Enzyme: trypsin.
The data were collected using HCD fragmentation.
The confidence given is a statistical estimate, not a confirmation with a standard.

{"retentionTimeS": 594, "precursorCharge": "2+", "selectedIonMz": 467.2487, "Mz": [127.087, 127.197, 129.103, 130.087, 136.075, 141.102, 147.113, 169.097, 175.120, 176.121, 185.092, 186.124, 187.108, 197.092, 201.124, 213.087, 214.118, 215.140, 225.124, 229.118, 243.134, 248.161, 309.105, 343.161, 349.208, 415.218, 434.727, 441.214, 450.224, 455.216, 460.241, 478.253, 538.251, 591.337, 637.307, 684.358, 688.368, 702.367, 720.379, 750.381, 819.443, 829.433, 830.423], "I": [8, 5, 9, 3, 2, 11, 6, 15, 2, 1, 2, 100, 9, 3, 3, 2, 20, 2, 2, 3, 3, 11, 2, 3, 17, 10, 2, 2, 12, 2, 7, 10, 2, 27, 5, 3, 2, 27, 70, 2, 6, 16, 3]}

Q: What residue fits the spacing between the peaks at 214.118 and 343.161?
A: The gap comes to 129.043. The residue that fits is glutamate (E), residue mass 129.043.

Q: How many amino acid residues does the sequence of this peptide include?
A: It contains 8 residues.

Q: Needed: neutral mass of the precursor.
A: 932.483 Da = 2 × (m/z − 1.00728).

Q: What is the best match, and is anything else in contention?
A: NVELETTK, 0.99

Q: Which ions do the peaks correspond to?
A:
129.103,y1-H2O
130.087,y1-NH3
147.113,y1
186.124,a2
197.092,b2-NH3
201.124,int(VE-CO)
214.118,b2
215.140,int(EL-CO)
225.124,int(EL-H2O)
229.118,int(VE)
243.134,int(EL)
248.161,y2
343.161,b3
349.208,y3
460.241,y4-H2O
478.253,y4
591.337,y5
702.367,y6-H2O
720.379,y6
819.443,y7

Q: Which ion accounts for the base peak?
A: Assignment for m/z 186.124: a2, i.e. the first 2 residues (NV), charge 1+, minus CO.

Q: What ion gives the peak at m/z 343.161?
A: m/z 343.161 is identified as b3, representing the first 3 residues (NVE), charge 1+.